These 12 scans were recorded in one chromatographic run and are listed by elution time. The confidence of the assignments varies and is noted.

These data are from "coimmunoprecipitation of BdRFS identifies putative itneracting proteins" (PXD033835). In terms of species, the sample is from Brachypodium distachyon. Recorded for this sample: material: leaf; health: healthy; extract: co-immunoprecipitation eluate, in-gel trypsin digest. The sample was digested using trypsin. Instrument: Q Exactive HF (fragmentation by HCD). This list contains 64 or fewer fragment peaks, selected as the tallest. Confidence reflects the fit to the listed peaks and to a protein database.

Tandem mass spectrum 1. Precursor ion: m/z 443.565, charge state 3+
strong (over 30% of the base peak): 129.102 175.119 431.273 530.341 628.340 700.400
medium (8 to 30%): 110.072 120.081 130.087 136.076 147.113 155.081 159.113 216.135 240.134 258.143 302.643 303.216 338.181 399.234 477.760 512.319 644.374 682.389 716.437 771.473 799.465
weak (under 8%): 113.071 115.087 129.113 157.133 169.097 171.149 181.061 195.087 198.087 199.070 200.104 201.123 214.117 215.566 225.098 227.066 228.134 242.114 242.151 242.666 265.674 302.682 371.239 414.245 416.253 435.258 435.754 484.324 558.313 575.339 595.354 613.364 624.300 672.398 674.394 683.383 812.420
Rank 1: EDLQSKPENIR, 60%
Precursor neutral mass: 1327.673 Da
Peaks accounted for: [(175.12, "y1"), (628.34, "y5"), (477.76, "y8-NH3 2+"), (227.07, "b2-H2O"), (129.11, "imm. R")]

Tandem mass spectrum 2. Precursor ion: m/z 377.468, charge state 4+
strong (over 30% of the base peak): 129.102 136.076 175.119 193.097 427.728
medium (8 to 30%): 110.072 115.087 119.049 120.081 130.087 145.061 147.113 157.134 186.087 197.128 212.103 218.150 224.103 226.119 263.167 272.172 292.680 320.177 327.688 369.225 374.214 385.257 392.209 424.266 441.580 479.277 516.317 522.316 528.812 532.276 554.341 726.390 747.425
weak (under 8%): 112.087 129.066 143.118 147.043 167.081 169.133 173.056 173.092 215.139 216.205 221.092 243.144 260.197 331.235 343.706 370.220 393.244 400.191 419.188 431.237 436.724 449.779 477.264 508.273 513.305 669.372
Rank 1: ALRVNVAEERPPR, 99%
Protein match: RRM domain-containing protein (LOC100823320, I1ISY2)
Precursor neutral mass: 1505.843 Da
Residues the ladder does not order: R3-N5
Peaks accounted for: [(175.12, "y1"), (272.17, "y2"), (369.23, "y3"), (263.17, "y4 2+"), (327.69, "y5 2+"), (392.21, "y6 2+"), (427.73, "y7 2+"), (477.26, "y8 2+"), (441.58, "y11 3+"), (479.28, "y12 3+"), (554.34, "b5"), (157.13, "a2"), (370.22, "int. RVN"), (112.09, "imm. R-NH3")]

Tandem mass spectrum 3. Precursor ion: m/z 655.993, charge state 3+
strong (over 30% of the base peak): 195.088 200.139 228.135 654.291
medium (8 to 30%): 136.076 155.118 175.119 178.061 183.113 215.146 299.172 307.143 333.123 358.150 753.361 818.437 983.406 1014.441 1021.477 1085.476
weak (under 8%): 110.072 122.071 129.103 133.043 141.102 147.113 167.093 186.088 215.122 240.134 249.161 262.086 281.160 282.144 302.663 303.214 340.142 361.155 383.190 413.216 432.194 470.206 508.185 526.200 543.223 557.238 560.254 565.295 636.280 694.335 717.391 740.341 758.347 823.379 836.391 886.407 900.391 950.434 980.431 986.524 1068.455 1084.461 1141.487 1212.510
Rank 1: ANEHVDVTNPATQEVVSR, 90%
Protein match: methylmalonate-semialdehyde dehydrogenase (CoA acylating) (LOC100822363, I1H2X6)
Precursor neutral mass: 1964.957 Da
Residues the ladder does not order: A1-N2, E3-N9, P10-A11, Q13-S17
Peaks accounted for: [(175.12, "y1"), (717.39, "y6"), (818.44, "y7"), (986.52, "y9"), (186.09, "b2"), (980.43, "b9"), (110.07, "imm. H")]
Likely also present: NIANM(ox)VPSYC(cam)K (2+, m/z 656.81): y1 147.11, b2 228.14, b3 299.17, y2 307.14, b4 413.22, y3 470.21, y4 557.24, b5 560.25, y5 654.29, y6 753.36, y7 900.39, y8 1014.44, y9 1085.48

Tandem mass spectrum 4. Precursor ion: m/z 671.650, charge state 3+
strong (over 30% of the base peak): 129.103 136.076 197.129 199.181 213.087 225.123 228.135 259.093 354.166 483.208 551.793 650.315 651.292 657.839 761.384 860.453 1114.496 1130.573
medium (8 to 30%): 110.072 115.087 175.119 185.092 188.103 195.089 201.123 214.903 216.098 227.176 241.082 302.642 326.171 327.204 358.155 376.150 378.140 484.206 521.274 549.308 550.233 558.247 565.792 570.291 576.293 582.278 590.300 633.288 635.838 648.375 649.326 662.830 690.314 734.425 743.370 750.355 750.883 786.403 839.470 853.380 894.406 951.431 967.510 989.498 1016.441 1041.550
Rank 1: (ac)-M(ox)DHAADAHRTDLMTITR, 90%
Protein match: Fructose-1,6-bisphosphatase, cytosolic (LOC100821589, I1HTQ8)
Precursor neutral mass: 2011.928 Da
Residues the ladder does not order: M1-D2, A5-D11, L12-T16
Peaks accounted for: [(175.12, "y1"), (734.43, "y6"), (750.88, "y13 2+"), (786.40, "y14 2+"), (570.29, "y15 3+"), (241.08, "b2-CH4SO"), (378.14, "b3-CH4SO"), (650.32, "precursor-CH4SO 3+"), (110.07, "imm. H")]
Likely also present: IIYGGSVTGASC(cam)R (2+, m/z 670.84): b2 227.18, y6 651.29, y7 750.36, y9 894.41, y10 951.43, y11 1114.50

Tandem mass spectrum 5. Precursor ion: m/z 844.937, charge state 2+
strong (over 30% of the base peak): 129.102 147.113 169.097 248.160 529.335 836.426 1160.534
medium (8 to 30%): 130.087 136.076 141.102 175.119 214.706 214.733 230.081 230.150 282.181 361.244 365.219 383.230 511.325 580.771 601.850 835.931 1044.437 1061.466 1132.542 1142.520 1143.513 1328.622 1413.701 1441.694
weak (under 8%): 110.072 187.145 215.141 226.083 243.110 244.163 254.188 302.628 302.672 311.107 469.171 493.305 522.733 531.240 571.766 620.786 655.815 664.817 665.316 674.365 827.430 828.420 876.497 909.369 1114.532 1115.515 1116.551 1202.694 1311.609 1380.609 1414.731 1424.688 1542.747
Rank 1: QNEDYRSPAVPALTK, 99%
Protein match: Aminotransferase class V domain-containing protein (BRADI_3g39750v3, A0A0Q3FGU5)
Precursor neutral mass: 1687.859 Da
Residues the ladder does not order: Q1-N2, E3-D4, Y5-A9, P11-A12
Peaks accounted for: [(147.11, "y1"), (248.16, "y2"), (361.24, "y3"), (529.34, "y5"), (1202.69, "y11"), (601.85, "y11 2+"), (243.11, "b2"), (1061.47, "b9"), (531.24, "b9 2+"), (1160.53, "b10"), (580.77, "b10 2+"), (1328.62, "b12"), (664.82, "b12 2+"), (1542.75, "b14"), (129.10, "y1-H2O"), (130.09, "y1-NH3"), (230.15, "y2-H2O"), (511.33, "y5-H2O"), (226.08, "b2-NH3"), (469.17, "b4-H2O"), (1044.44, "b9-NH3"), (1142.52, "b10-H2O"), (1143.51, "b10-NH3"), (571.77, "b10-H2O 2+"), (620.79, "b11-NH3 2+"), (1311.61, "b12-NH3"), (655.82, "b12-H2O 2+"), (1424.69, "b13-NH3"), (1132.54, "a10"), (835.93, "precursor-H2O 2+"), (836.43, "precursor-NH3 2+"), (141.10, "int. PA-CO"), (169.10, "int. PA"), (187.15, "int. LT-CO"), (215.14, "int. LT"), (282.18, "int. PAL"), (365.22, "int. PAVP"), (383.23, "int. PALT"), (136.08, "imm. Y"), (665.32, "b12 2+ iso1")]

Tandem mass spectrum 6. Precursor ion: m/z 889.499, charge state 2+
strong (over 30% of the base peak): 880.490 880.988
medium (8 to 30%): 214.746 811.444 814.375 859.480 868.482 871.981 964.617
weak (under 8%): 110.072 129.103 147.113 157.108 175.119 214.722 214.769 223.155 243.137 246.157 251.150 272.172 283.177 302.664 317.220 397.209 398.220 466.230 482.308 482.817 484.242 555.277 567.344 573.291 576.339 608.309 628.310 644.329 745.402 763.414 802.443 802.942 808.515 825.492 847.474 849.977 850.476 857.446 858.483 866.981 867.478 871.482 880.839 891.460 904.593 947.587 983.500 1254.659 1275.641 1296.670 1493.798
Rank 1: HIFTEADRLGRPLPR, 99%
Protein match: (S)-2-hydroxy-acid oxidase (LOC100842068, I1GMI4)
Precursor neutral mass: 1776.983 Da
Residues the ladder does not order: H1-I2, T4-E5, A6-D7, L9-R11, P12-L13
Peaks accounted for: [(175.12, "y1"), (272.17, "y2"), (482.31, "y4"), (808.52, "y7"), (964.62, "y8"), (482.82, "y8 2+"), (251.15, "b2"), (398.22, "b3"), (628.31, "b5"), (814.38, "b7"), (1296.67, "b11"), (802.44, "b14 2+"), (157.11, "y1-H2O"), (947.59, "y8-NH3"), (745.40, "b13-NH3 2+"), (223.16, "a2"), (880.49, "precursor-H2O 2+"), (880.99, "precursor-NH3 2+"), (110.07, "imm. H"), (802.94, "b14 2+ iso1")]

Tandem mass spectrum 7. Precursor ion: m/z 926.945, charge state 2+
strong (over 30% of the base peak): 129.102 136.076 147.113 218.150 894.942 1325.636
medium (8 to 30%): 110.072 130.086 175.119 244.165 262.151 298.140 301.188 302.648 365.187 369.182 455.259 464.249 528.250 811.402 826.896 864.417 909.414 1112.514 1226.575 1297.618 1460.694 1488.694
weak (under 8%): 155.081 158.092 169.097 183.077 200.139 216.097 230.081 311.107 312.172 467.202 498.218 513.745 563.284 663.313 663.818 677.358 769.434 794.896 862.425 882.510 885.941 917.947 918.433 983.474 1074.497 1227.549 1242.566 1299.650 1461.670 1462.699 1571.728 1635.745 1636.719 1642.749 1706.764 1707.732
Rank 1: (ac)-SAPAELSREENVYM(ox)AK, 99%
Protein match: GF14g protein (LOC100824144, I1IYI7)
Precursor neutral mass: 1851.875 Da
Residues the ladder does not order: S7-E9
Peaks accounted for: [(147.11, "y1"), (218.15, "y2"), (365.19, "y3"), (528.25, "y4"), (1242.57, "y10"), (826.90, "y14 2+"), (862.43, "y15 2+"), (298.14, "b3"), (369.18, "b4"), (498.22, "b5"), (983.47, "b9"), (1112.51, "b10"), (1226.58, "b11"), (1325.64, "b12"), (663.31, "b12 2+"), (1488.69, "b13"), (1635.75, "b14"), (1706.76, "b15"), (129.10, "y1-H2O"), (130.09, "y1-NH3"), (200.14, "y2-H2O"), (301.19, "y3-CH4SO"), (464.25, "y4-CH4SO"), (677.36, "y6-CH4SO"), (183.08, "b2-H2O"), (1571.73, "b14-CH4SO"), (1460.69, "a13"), (894.94, "precursor-CH4SO 2+"), (917.95, "precursor-H2O 2+"), (918.43, "precursor-NH3 2+"), (169.10, "int. AP"), (311.11, "int. YM(ox)"), (136.08, "imm. Y"), (663.82, "b12 2+ iso1")]

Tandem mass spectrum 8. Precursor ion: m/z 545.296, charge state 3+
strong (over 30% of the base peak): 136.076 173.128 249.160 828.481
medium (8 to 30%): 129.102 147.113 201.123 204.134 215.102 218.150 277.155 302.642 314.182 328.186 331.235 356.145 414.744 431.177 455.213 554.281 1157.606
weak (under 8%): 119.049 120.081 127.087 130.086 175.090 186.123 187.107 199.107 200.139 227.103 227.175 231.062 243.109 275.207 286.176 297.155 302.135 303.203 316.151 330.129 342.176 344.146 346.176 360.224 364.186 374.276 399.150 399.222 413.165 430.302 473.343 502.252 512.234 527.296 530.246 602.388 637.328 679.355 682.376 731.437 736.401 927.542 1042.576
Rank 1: YISIDDVPEEVVKK, 99%
Protein match: Elongation factor Ts, mitochondrial (LOC100836461, I1HXX8)
Precursor neutral mass: 1632.866 Da
Residues the ladder does not order: Y1-I2, P8-E9
Peaks accounted for: [(147.11, "y1"), (275.21, "y2"), (374.28, "y3"), (473.34, "y4"), (602.39, "y5"), (828.48, "y7"), (414.74, "y7 2+"), (927.54, "y8"), (1042.58, "y9"), (1157.61, "y10"), (277.16, "b2"), (364.19, "b3"), (129.10, "y1-H2O"), (130.09, "y1-NH3"), (346.18, "b3-H2O"), (249.16, "a2"), (173.13, "int. IS-CO"), (187.11, "int. DV-CO"), (199.11, "int. PE-CO"), (201.12, "int. IS"), (215.10, "int. DV"), (227.10, "int. PE"), (231.06, "int. DD"), (316.15, "int. SID"), (328.19, "int. EVV"), (330.13, "int. DDV"), (344.15, "int. IDD"), (356.15, "int. PEE"), (431.18, "int. SIDD"), (455.21, "int. VPEE"), (554.28, "int. PEEVV"), (682.38, "int. PEEVVK"), (136.08, "imm. Y")]

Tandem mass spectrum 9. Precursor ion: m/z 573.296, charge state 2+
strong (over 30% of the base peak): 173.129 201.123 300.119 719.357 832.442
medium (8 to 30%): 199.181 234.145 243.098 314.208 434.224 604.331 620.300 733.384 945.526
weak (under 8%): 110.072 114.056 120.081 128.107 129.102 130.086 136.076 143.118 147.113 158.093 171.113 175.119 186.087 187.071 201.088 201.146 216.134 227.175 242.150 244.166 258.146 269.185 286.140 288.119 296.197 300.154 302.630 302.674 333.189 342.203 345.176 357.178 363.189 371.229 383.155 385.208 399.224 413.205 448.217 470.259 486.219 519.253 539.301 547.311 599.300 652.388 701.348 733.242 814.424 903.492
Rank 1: (ac)-AEGLLTADSAR, 99%
Protein match: Phosphoglycolate phosphatase (LOC100826858, I1HNI1)
Precursor neutral mass: 1144.577 Da
Residues the ladder does not order: S9-A10
Peaks accounted for: [(175.12, "y1"), (333.19, "y3"), (448.22, "y4"), (519.25, "y5"), (620.30, "y6"), (733.38, "y7"), (903.49, "y9"), (114.06, "b1"), (243.10, "b2"), (300.12, "b3"), (413.21, "b4"), (158.09, "y1-NH3"), (385.21, "a4")]
Likely also present: SLILDGLAESK (2+, m/z 573.33): y1 147.11, b2 201.12, y2 234.15, b3 314.21, y3 363.19, y4 434.22, y5 547.31, y6 604.33, y7 719.36, y8 832.44, y9 945.53

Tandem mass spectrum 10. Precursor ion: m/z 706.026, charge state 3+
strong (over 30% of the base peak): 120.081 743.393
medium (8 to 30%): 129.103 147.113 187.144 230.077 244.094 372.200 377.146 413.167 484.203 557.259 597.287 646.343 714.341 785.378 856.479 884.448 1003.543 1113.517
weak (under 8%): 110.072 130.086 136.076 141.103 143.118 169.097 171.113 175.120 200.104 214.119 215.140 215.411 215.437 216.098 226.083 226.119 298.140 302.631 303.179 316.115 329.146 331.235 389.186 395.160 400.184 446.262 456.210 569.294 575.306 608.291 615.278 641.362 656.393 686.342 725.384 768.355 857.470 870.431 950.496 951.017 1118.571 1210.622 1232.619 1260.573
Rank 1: NENKEVAVNDFLPAEDAIK, 99%
Protein match: Soluble inorganic pyrophosphatase (LOC100821009, I1ID04)
Precursor neutral mass: 2115.056 Da
Residues the ladder does not order: N1-E2, N3-E5, A17-I18
Peaks accounted for: [(147.11, "y1"), (331.24, "y3"), (446.26, "y4"), (575.31, "y5"), (646.34, "y6"), (743.39, "y7"), (372.20, "y7 2+"), (856.48, "y8"), (1003.54, "y9"), (1118.57, "y10"), (1232.62, "y11"), (244.09, "b2"), (615.28, "b5"), (714.34, "b6"), (785.38, "b7"), (884.45, "b8"), (1113.52, "b10"), (557.26, "b10 2+"), (1260.57, "b11"), (129.10, "y1-H2O"), (130.09, "y1-NH3"), (725.38, "y7-H2O"), (608.29, "y11-NH3 2+"), (226.08, "b2-H2O"), (768.36, "b7-NH3"), (216.10, "a2"), (141.10, "int. PA-CO"), (143.12, "int. VA-CO"), (169.10, "int. PA"), (171.11, "int. VA"), (214.12, "int. VN"), (230.08, "int. ND"), (298.14, "int. PAE"), (316.12, "int. AED"), (329.15, "int. VND"), (377.15, "int. NDF"), (400.18, "int. AVND"), (413.17, "int. PAED"), (484.20, "int. PAEDA"), (597.29, "int. PAEDAI"), (120.08, "imm. F")]

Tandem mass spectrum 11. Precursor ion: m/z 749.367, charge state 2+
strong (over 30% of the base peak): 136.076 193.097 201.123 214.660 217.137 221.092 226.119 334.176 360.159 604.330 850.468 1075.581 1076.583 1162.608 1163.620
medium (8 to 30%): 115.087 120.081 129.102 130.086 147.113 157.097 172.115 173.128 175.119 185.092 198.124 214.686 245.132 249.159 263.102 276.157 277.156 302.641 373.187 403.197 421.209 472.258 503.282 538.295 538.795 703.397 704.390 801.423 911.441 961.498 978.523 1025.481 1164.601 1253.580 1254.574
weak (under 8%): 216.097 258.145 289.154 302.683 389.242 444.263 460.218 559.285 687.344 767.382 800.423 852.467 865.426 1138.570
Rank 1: MIDINGSAC(cam)FLTR, 90%
Protein match: Aminomethyltransferase (LOC100824957, I1J202)
Precursor neutral mass: 1496.719 Da
Residues the ladder does not order: M1-I2, G6-S7, A8-T12
Peaks accounted for: [(175.12, "y1"), (767.38, "y6"), (911.44, "y8"), (1025.48, "y9"), (1138.57, "y10"), (1253.58, "y11"), (245.13, "b2"), (360.16, "b3"), (217.14, "a2"), (120.08, "imm. F"), (1254.57, "y11 iso1")]
Likely also present: GYISPQFVTNLEK (2+, m/z 748.40): y1 147.11, b2 221.09, y2 276.16, b3 334.18, y3 389.24, b4 421.21, y4 503.28, y5 604.33, y6 703.40, y7 850.47, y8 978.52, y9 1075.58, y10 1162.61

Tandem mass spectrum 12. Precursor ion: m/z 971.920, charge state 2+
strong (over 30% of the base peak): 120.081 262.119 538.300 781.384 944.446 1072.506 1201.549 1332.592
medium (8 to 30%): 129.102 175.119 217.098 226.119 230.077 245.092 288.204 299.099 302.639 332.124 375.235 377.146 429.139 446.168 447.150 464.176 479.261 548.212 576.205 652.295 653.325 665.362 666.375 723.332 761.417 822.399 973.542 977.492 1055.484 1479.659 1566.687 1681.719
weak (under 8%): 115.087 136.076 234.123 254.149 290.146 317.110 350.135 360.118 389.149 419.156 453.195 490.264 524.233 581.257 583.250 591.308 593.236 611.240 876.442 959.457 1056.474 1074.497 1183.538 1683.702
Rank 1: FNDSFMEQYQDYSRL, 99%
Protein match: Alanine aminotransferase 2 (BRADI_1g59220v3, A0A2K2DSF5)
Precursor neutral mass: 1941.825 Da
Residues the ladder does not order: F1-N2, R14-L15
Peaks accounted for: [(288.20, "y2"), (375.24, "y3"), (538.30, "y4"), (653.33, "y5"), (781.38, "y6"), (944.45, "y7"), (1072.51, "y8"), (1201.55, "y9"), (1332.59, "y10"), (1479.66, "y11"), (1566.69, "y12"), (1681.72, "y13"), (262.12, "b2"), (377.15, "b3"), (464.18, "b4"), (611.24, "b5"), (1055.48, "y8-NH3"), (1183.54, "y9-H2O"), (245.09, "b2-NH3"), (360.12, "b3-NH3"), (446.17, "b4-H2O"), (447.15, "b4-NH3"), (593.24, "b5-H2O"), (234.12, "a2"), (583.25, "a5"), (230.08, "int. ND"), (299.10, "int. NDS-H2O"), (317.11, "int. NDS"), (332.12, "int. DSF-H2O"), (350.14, "int. DSF"), (389.15, "int. MEQ"), (120.08, "imm. F"), (136.08, "imm. Y")]